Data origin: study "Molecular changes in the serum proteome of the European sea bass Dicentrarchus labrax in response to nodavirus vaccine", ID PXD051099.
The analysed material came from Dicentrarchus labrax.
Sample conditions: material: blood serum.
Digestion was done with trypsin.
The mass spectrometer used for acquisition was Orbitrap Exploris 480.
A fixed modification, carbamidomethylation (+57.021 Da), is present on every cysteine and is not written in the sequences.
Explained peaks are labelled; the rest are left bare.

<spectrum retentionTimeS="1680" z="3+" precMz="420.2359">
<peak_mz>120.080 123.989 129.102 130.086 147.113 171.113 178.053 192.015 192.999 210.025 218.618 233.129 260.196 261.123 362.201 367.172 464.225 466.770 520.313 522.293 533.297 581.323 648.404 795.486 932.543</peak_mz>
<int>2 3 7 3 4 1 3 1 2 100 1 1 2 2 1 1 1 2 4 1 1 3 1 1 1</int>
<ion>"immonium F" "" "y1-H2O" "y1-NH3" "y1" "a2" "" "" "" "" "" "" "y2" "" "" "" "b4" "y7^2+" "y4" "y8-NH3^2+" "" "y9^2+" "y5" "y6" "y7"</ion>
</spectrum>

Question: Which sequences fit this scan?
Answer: PTQHFKPYLK
Assignment confidence: 99%
Close rivals: none